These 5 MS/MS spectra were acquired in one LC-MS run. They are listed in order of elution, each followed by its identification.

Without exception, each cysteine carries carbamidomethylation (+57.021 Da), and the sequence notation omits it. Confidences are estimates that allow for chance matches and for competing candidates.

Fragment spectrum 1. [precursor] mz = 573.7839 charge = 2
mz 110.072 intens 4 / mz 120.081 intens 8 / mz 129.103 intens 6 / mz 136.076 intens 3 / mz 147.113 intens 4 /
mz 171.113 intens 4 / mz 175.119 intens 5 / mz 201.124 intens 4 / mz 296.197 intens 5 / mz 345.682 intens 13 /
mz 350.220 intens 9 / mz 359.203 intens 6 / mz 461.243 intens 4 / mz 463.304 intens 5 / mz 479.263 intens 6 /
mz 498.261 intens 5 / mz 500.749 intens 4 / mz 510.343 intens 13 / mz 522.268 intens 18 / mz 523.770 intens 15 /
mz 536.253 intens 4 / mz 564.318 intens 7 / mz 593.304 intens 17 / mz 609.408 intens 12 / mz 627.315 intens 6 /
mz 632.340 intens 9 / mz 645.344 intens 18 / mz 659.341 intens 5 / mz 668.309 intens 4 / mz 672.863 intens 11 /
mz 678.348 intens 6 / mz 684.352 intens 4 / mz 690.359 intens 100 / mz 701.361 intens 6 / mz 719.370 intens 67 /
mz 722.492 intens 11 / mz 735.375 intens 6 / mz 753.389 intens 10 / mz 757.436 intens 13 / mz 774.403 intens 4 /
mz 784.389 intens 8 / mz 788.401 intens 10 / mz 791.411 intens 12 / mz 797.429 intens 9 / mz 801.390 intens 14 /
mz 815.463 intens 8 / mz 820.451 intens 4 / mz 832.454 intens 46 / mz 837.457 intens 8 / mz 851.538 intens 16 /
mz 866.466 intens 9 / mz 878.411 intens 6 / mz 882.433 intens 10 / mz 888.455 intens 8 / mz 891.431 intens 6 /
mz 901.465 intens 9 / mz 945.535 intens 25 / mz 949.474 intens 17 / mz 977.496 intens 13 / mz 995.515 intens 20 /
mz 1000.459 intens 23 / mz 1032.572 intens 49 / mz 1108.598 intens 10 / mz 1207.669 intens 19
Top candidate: [Gln->pyro-Glu]-QFPTPAYSPR - almost certain
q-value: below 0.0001
Assignments:
mz 110.072 intens 4 "unknown" / mz 120.081 intens 8 "F immonium" / mz 129.103 intens 6 "unknown" / mz 136.076 intens 3 "Y immonium" / mz 147.113 intens 4 "unknown" /
mz 171.113 intens 4 "unknown" / mz 175.119 intens 5 "y1+" / mz 201.124 intens 4 "unknown" / mz 296.197 intens 5 "unknown" / mz 345.682 intens 13 "y6++" /
mz 350.220 intens 9 "unknown" / mz 359.203 intens 6 "y3+" / mz 461.243 intens 4 "unknown" / mz 463.304 intens 5 "unknown" / mz 479.263 intens 6 "unknown" /
mz 498.261 intens 5 "unknown" / mz 500.749 intens 4 "unknown" / mz 510.343 intens 13 "unknown" / mz 522.268 intens 18 "y4+" / mz 523.770 intens 15 "unknown" /
mz 536.253 intens 4 "b5-H2O+" / mz 564.318 intens 7 "unknown" / mz 593.304 intens 17 "y5+" / mz 609.408 intens 12 "unknown" / mz 627.315 intens 6 "unknown" /
mz 632.340 intens 9 "unknown" / mz 645.344 intens 18 "unknown" / mz 659.341 intens 5 "unknown" / mz 668.309 intens 4 "unknown" / mz 672.863 intens 11 "unknown" /
mz 678.348 intens 6 "unknown" / mz 684.352 intens 4 "unknown" / mz 690.359 intens 100 "y6+" / mz 701.361 intens 6 "unknown" / mz 719.370 intens 67 "unknown" /
mz 722.492 intens 11 "unknown" / mz 735.375 intens 6 "unknown" / mz 753.389 intens 10 "unknown" / mz 757.436 intens 13 "unknown" / mz 774.403 intens 4 "unknown" /
mz 784.389 intens 8 "unknown" / mz 788.401 intens 10 "unknown" / mz 791.411 intens 12 "y7+" / mz 797.429 intens 9 "unknown" / mz 801.390 intens 14 "unknown" /
mz 815.463 intens 8 "unknown" / mz 820.451 intens 4 "unknown" / mz 832.454 intens 46 "unknown" / mz 837.457 intens 8 "unknown" / mz 851.538 intens 16 "unknown" /
mz 866.466 intens 9 "unknown" / mz 878.411 intens 6 "unknown" / mz 882.433 intens 10 "unknown" / mz 888.455 intens 8 "y8+" / mz 891.431 intens 6 "unknown" /
mz 901.465 intens 9 "unknown" / mz 945.535 intens 25 "unknown" / mz 949.474 intens 17 "unknown" / mz 977.496 intens 13 "unknown" / mz 995.515 intens 20 "unknown" /
mz 1000.459 intens 23 "unknown" / mz 1032.572 intens 49 "unknown" / mz 1108.598 intens 10 "unknown" / mz 1207.669 intens 19 "unknown"
Looks chimeric with: LKEHASSLELVHIIK (3+), giving y1+ 147.113, y4+ 510.343, y5+ 609.408, y6+ 722.492, b7+ 753.389, y7+ 851.538, b9+ 995.515, b10+ 1108.598, b11+ 1207.669

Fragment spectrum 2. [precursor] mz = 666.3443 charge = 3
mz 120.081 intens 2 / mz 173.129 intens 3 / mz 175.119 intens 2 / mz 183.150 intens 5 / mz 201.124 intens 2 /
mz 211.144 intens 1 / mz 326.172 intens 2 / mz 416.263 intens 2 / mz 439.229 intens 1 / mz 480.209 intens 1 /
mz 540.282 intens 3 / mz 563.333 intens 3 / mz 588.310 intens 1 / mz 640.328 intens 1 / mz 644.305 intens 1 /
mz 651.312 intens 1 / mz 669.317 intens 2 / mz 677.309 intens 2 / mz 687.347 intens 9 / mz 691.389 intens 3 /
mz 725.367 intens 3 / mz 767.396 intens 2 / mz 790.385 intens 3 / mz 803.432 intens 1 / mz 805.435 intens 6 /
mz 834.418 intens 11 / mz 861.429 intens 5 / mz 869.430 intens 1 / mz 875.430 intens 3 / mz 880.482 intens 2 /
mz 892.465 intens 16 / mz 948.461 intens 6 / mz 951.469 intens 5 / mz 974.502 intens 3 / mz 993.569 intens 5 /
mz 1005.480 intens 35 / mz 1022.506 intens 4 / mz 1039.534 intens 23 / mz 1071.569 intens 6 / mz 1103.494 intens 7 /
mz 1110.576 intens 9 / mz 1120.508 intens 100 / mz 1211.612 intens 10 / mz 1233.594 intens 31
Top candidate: SILSGEAQTAFSNQFLQR - almost certain
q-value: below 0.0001
Assignments:
mz 120.081 intens 2 "F immonium" / mz 173.129 intens 3 "a2+" / mz 175.119 intens 2 "y1+" / mz 183.150 intens 5 "unknown" / mz 201.124 intens 2 "b2+" /
mz 211.144 intens 1 "unknown" / mz 326.172 intens 2 "unknown" / mz 416.263 intens 2 "y3+" / mz 439.229 intens 1 "unknown" / mz 480.209 intens 1 "unknown" /
mz 540.282 intens 3 "unknown" / mz 563.333 intens 3 "y4+" / mz 588.310 intens 1 "unknown" / mz 640.328 intens 1 "b7-H2O+" / mz 644.305 intens 1 "unknown" /
mz 651.312 intens 1 "unknown" / mz 669.317 intens 2 "unknown" / mz 677.309 intens 2 "unknown" / mz 687.347 intens 9 "unknown" / mz 691.389 intens 3 "y5+" /
mz 725.367 intens 3 "unknown" / mz 767.396 intens 2 "unknown" / mz 790.385 intens 3 "y14-NH3++" / mz 803.432 intens 1 "unknown" / mz 805.435 intens 6 "y6+" /
mz 834.418 intens 11 "unknown" / mz 861.429 intens 5 "unknown" / mz 869.430 intens 1 "unknown" / mz 875.430 intens 3 "unknown" / mz 880.482 intens 2 "unknown" /
mz 892.465 intens 16 "y7+" / mz 948.461 intens 6 "unknown" / mz 951.469 intens 5 "unknown" / mz 974.502 intens 3 "unknown" / mz 993.569 intens 5 "unknown" /
mz 1005.480 intens 35 "unknown" / mz 1022.506 intens 4 "y8-NH3+" / mz 1039.534 intens 23 "y8+" / mz 1071.569 intens 6 "unknown" / mz 1103.494 intens 7 "unknown" /
mz 1110.576 intens 9 "y9+" / mz 1120.508 intens 100 "unknown" / mz 1211.612 intens 10 "y10+" / mz 1233.594 intens 31 "unknown"

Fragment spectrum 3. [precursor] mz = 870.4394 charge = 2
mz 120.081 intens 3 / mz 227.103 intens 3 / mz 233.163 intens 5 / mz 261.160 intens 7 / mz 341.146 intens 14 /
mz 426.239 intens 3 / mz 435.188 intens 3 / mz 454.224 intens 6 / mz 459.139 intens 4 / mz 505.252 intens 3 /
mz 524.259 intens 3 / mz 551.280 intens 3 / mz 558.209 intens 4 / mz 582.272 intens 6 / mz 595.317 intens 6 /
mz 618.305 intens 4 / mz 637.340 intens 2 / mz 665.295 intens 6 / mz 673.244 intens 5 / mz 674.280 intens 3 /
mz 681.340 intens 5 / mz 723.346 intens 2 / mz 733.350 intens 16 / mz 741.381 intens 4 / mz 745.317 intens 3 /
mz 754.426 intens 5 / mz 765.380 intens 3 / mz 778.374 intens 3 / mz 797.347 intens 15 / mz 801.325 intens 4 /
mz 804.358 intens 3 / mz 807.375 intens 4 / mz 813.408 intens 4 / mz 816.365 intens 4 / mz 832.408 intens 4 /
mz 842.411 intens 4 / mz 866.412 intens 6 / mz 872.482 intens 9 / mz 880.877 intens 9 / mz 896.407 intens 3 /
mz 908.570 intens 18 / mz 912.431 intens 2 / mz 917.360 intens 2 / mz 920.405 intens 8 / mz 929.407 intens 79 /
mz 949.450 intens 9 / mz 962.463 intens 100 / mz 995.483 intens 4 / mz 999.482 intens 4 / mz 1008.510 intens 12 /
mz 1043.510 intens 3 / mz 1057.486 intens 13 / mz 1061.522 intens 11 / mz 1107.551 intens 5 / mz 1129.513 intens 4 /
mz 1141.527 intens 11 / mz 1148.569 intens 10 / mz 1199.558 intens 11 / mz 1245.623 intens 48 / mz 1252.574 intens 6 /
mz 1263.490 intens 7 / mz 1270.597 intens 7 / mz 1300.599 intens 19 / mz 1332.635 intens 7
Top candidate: LFFSPSVPSLCSEAAK - almost certain
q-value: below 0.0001
Assignments:
mz 120.081 intens 3 "F immonium" / mz 227.103 intens 3 "unknown" / mz 233.163 intens 5 "a2+" / mz 261.160 intens 7 "b2+" / mz 341.146 intens 14 "unknown" /
mz 426.239 intens 3 "unknown" / mz 435.188 intens 3 "unknown" / mz 454.224 intens 6 "unknown" / mz 459.139 intens 4 "unknown" / mz 505.252 intens 3 "y5+" /
mz 524.259 intens 3 "unknown" / mz 551.280 intens 3 "unknown" / mz 558.209 intens 4 "unknown" / mz 582.272 intens 6 "unknown" / mz 595.317 intens 6 "unknown" /
mz 618.305 intens 4 "unknown" / mz 637.340 intens 2 "unknown" / mz 665.295 intens 6 "y6+" / mz 673.244 intens 5 "unknown" / mz 674.280 intens 3 "int(PSLCSE)" /
mz 681.340 intens 5 "unknown" / mz 723.346 intens 2 "unknown" / mz 733.350 intens 16 "unknown" / mz 741.381 intens 4 "unknown" / mz 745.317 intens 3 "unknown" /
mz 754.426 intens 5 "unknown" / mz 765.380 intens 3 "unknown" / mz 778.374 intens 3 "y7+" / mz 797.347 intens 15 "unknown" / mz 801.325 intens 4 "unknown" /
mz 804.358 intens 3 "unknown" / mz 807.375 intens 4 "unknown" / mz 813.408 intens 4 "unknown" / mz 816.365 intens 4 "unknown" / mz 832.408 intens 4 "unknown" /
mz 842.411 intens 4 "unknown" / mz 866.412 intens 6 "unknown" / mz 872.482 intens 9 "unknown" / mz 880.877 intens 9 "unknown" / mz 896.407 intens 3 "unknown" /
mz 908.570 intens 18 "unknown" / mz 912.431 intens 2 "unknown" / mz 917.360 intens 2 "unknown" / mz 920.405 intens 8 "unknown" / mz 929.407 intens 79 "unknown" /
mz 949.450 intens 9 "unknown" / mz 962.463 intens 100 "y9+" / mz 995.483 intens 4 "unknown" / mz 999.482 intens 4 "unknown" / mz 1008.510 intens 12 "unknown" /
mz 1043.510 intens 3 "y10-H2O+" / mz 1057.486 intens 13 "unknown" / mz 1061.522 intens 11 "y10+" / mz 1107.551 intens 5 "unknown" / mz 1129.513 intens 4 "unknown" /
mz 1141.527 intens 11 "unknown" / mz 1148.569 intens 10 "y11+" / mz 1199.558 intens 11 "unknown" / mz 1245.623 intens 48 "y12+" / mz 1252.574 intens 6 "unknown" /
mz 1263.490 intens 7 "unknown" / mz 1270.597 intens 7 "unknown" / mz 1300.599 intens 19 "unknown" / mz 1332.635 intens 7 "y13+"

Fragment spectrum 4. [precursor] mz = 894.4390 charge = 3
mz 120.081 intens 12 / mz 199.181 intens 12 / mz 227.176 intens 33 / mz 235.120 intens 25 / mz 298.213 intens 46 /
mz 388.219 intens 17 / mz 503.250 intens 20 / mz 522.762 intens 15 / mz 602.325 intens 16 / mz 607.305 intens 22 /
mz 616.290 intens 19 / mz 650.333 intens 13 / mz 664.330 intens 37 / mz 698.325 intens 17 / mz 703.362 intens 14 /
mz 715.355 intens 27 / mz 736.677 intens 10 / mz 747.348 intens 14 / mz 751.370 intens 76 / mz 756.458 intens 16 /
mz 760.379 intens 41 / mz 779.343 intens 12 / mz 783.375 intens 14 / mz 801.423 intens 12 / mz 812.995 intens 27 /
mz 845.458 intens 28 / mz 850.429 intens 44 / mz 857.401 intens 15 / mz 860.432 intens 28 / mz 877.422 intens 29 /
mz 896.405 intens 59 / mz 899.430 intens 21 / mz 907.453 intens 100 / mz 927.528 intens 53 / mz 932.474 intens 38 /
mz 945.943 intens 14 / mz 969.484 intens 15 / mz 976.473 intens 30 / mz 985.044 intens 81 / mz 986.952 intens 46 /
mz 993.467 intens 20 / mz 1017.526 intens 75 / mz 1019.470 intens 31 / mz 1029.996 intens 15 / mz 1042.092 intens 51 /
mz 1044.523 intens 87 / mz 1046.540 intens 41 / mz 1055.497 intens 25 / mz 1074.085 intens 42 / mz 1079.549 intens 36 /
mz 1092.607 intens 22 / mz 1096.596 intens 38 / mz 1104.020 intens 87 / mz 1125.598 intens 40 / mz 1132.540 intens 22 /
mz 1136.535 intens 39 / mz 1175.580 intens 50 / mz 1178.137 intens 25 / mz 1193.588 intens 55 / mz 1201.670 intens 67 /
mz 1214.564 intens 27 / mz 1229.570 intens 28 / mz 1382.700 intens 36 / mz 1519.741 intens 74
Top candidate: LLALPHFSFVYDSM[Oxidation]HGVSGPYAEK - highly likely
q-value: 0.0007
Assignments:
mz 120.081 intens 12 "F immonium" / mz 199.181 intens 12 "a2+" / mz 227.176 intens 33 "b2+" / mz 235.120 intens 25 "unknown" / mz 298.213 intens 46 "b3+" /
mz 388.219 intens 17 "unknown" / mz 503.250 intens 20 "unknown" / mz 522.762 intens 15 "y10++" / mz 602.325 intens 16 "unknown" / mz 607.305 intens 22 "y5+" /
mz 616.290 intens 19 "int(PHFSF)" / mz 650.333 intens 13 "unknown" / mz 664.330 intens 37 "y6+" / mz 698.325 intens 17 "unknown" / mz 703.362 intens 14 "unknown" /
mz 715.355 intens 27 "int(PHFSFV)" / mz 736.677 intens 10 "unknown" / mz 747.348 intens 14 "unknown" / mz 751.370 intens 76 "y7+" / mz 756.458 intens 16 "unknown" /
mz 760.379 intens 41 "unknown" / mz 779.343 intens 12 "unknown" / mz 783.375 intens 14 "unknown" / mz 801.423 intens 12 "unknown" / mz 812.995 intens 27 "unknown" /
mz 845.458 intens 28 "unknown" / mz 850.429 intens 44 "y8+" / mz 857.401 intens 15 "unknown" / mz 860.432 intens 28 "unknown" / mz 877.422 intens 29 "unknown" /
mz 896.405 intens 59 "unknown" / mz 899.430 intens 21 "unknown" / mz 907.453 intens 100 "y9+" / mz 927.528 intens 53 "unknown" / mz 932.474 intens 38 "unknown" /
mz 945.943 intens 14 "unknown" / mz 969.484 intens 15 "unknown" / mz 976.473 intens 30 "unknown" / mz 985.044 intens 81 "unknown" / mz 986.952 intens 46 "unknown" /
mz 993.467 intens 20 "unknown" / mz 1017.526 intens 75 "unknown" / mz 1019.470 intens 31 "unknown" / mz 1029.996 intens 15 "unknown" / mz 1042.092 intens 51 "unknown" /
mz 1044.523 intens 87 "y10+" / mz 1046.540 intens 41 "unknown" / mz 1055.497 intens 25 "unknown" / mz 1074.085 intens 42 "unknown" / mz 1079.549 intens 36 "unknown" /
mz 1092.607 intens 22 "unknown" / mz 1096.596 intens 38 "unknown" / mz 1104.020 intens 87 "unknown" / mz 1125.598 intens 40 "unknown" / mz 1132.540 intens 22 "unknown" /
mz 1136.535 intens 39 "unknown" / mz 1175.580 intens 50 "unknown" / mz 1178.137 intens 25 "unknown" / mz 1193.588 intens 55 "unknown" / mz 1201.670 intens 67 "unknown" /
mz 1214.564 intens 27 "unknown" / mz 1229.570 intens 28 "unknown" / mz 1382.700 intens 36 "unknown" / mz 1519.741 intens 74 "unknown"

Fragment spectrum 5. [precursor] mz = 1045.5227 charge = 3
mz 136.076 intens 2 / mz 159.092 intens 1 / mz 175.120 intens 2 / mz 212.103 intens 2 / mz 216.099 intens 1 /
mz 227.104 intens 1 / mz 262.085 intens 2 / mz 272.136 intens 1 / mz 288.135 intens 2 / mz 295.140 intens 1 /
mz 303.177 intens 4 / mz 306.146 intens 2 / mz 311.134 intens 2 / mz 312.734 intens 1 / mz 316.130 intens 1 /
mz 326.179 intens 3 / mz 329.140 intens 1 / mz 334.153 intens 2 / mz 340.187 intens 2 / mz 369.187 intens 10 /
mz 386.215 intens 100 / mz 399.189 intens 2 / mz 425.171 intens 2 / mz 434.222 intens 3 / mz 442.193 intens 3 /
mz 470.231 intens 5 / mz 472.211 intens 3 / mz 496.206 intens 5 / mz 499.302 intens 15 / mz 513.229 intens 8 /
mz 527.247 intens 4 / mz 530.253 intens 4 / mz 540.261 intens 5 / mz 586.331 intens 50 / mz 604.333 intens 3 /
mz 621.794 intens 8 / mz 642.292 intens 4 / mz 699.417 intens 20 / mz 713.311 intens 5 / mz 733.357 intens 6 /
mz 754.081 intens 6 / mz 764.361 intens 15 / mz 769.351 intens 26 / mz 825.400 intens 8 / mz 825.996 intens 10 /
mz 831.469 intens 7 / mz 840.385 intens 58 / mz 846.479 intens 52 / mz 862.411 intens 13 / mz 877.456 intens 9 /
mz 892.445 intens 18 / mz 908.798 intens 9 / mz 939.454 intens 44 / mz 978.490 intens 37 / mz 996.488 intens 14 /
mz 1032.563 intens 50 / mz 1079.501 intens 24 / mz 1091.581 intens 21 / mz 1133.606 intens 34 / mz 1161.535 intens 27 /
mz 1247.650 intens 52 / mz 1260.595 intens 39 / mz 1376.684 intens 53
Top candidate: NPTEAQQAVGTYLINSAENTWFISIPGGR - almost certain
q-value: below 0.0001
Assignments:
mz 136.076 intens 2 "Y immonium" / mz 159.092 intens 1 "W immonium" / mz 175.120 intens 2 "y1+" / mz 212.103 intens 2 "b2+" / mz 216.099 intens 1 "int(NT)" /
mz 227.104 intens 1 "unknown" / mz 262.085 intens 2 "unknown" / mz 272.136 intens 1 "y3-NH3+" / mz 288.135 intens 2 "int(TW)" / mz 295.140 intens 1 "b3-H2O+" /
mz 303.177 intens 4 "unknown" / mz 306.146 intens 2 "unknown" / mz 311.134 intens 2 "unknown" / mz 312.734 intens 1 "unknown" / mz 316.130 intens 1 "unknown" /
mz 326.179 intens 3 "unknown" / mz 329.140 intens 1 "unknown" / mz 334.153 intens 2 "int(WF)" / mz 340.187 intens 2 "unknown" / mz 369.187 intens 10 "y4-NH3+" /
mz 386.215 intens 100 "y4+" / mz 399.189 intens 2 "int(PTEA)" / mz 425.171 intens 2 "b4-NH3+" / mz 434.222 intens 3 "unknown" / mz 442.193 intens 3 "b4+" /
mz 470.231 intens 5 "unknown" / mz 472.211 intens 3 "unknown" / mz 496.206 intens 5 "b5-NH3+" / mz 499.302 intens 15 "y5+" / mz 513.229 intens 8 "b5+" /
mz 527.247 intens 4 "int(PTEAQ)" / mz 530.253 intens 4 "unknown" / mz 540.261 intens 5 "unknown" / mz 586.331 intens 50 "y6+" / mz 604.333 intens 3 "unknown" /
mz 621.794 intens 8 "unknown" / mz 642.292 intens 4 "unknown" / mz 699.417 intens 20 "y7+" / mz 713.311 intens 5 "unknown" / mz 733.357 intens 6 "unknown" /
mz 754.081 intens 6 "unknown" / mz 764.361 intens 15 "unknown" / mz 769.351 intens 26 "b7+" / mz 825.400 intens 8 "unknown" / mz 825.996 intens 10 "unknown" /
mz 831.469 intens 7 "unknown" / mz 840.385 intens 58 "b8+" / mz 846.479 intens 52 "y8+" / mz 862.411 intens 13 "unknown" / mz 877.456 intens 9 "unknown" /
mz 892.445 intens 18 "unknown" / mz 908.798 intens 9 "unknown" / mz 939.454 intens 44 "b9+" / mz 978.490 intens 37 "unknown" / mz 996.488 intens 14 "b10+" /
mz 1032.563 intens 50 "y9+" / mz 1079.501 intens 24 "b11-H2O+" / mz 1091.581 intens 21 "unknown" / mz 1133.606 intens 34 "y10+" / mz 1161.535 intens 27 "unknown" /
mz 1247.650 intens 52 "y11+" / mz 1260.595 intens 39 "b12+" / mz 1376.684 intens 53 "y12+"

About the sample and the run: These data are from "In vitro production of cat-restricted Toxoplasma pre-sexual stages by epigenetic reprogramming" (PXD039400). The study covers Homo sapiens and Toxoplasma gondii RH. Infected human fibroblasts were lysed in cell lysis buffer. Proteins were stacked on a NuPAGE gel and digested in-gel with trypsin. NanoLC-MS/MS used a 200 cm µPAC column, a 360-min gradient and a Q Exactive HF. Experimental condition: strain: RH AP2XII-1 mAID / AP2XI-2 mAID; material: infected human foreskin fibroblast cells; genotype: AP2XII-1 and AP2XI-2 conditional double knockdown (auxin-inducible degron); treatment: indole-3-acetic acid (AP2 depletion); time: 48 h; medium: DMEM with 10% fetal bovine serum. The digestion used trypsin. Acquired on Q Exactive HF.